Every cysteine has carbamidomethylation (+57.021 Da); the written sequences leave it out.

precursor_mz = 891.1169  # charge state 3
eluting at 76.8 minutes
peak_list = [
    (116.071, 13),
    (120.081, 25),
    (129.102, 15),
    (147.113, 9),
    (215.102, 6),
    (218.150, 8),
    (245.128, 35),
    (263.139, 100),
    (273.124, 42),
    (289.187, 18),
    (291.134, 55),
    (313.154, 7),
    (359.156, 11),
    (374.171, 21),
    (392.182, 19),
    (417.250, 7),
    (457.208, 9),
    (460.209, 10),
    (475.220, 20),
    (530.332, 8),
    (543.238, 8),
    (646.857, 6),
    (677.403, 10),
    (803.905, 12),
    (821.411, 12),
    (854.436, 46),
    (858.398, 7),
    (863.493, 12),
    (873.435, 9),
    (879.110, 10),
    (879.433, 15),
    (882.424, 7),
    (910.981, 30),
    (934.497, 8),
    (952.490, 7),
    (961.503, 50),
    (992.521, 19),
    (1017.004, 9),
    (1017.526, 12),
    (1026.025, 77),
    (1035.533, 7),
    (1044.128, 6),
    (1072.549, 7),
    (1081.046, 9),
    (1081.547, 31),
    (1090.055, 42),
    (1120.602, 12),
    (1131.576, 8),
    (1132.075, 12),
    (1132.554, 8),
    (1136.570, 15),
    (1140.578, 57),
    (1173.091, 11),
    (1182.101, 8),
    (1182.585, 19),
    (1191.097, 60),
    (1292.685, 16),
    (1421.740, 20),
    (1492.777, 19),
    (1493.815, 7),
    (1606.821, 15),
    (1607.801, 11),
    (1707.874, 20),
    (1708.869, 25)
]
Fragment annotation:
- y1 +K, 147.113
- y2 +A, 218.150
- y3 +A, 289.187
- y4 +Q, 417.250
- y5 +L, 530.332
- y6 +F, 677.403
- y8 +EW, 992.521
- y9 +K, 1120.602
- y11 +TA, 1292.685
- y11++, 646.857
- y12 +E, 1421.740
- y13 +A, 1492.777
- y14 +N, 1606.821
- y14++, 803.905
- y15 +T, 1707.874
- y15++, 854.436
- y16++ +I, 910.981
- y17++ +T, 961.503
- y18++ +E, 1026.025
- y19++ +Q, 1090.055
- y20++ +T, 1140.578
- y21++ +T, 1191.097
- b2 +(+42.01)-TF, 291.134
- b3 +T, 392.182
- y1-H2O, 129.102
- y17-H2O++, 952.490
- y19-H2O++, 1081.046
- y19-NH3++, 1081.547
- y20-H2O++, 1131.576
- y20-NH3++, 1132.075
- y21-H2O++, 1182.101
- y21-NH3++, 1182.585
- b2-H2O, 273.124
- b3-H2O, 374.171
- b4-H2O, 475.220
- a1, 116.071
- a2, 263.139
- int(TQE), 359.156
- Imm-F, 120.081
- y15 isotope, 1708.869
Best candidate: (+42.01)-TFTTQETITNAETAKEWFLQAAK
Probability: 0.99
Could also be: none
PTMs: acetylation on the N-terminus
Source protein: Glucose-6-phosphate isomerase (GPI, P06744)
Residues: 212-234
Taxon: Homo sapiens
Neutral mass: 2670.329 Da

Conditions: The origin of the sample is Homo sapiens. enzyme=trypsin. Precursor fragmentation: HCD.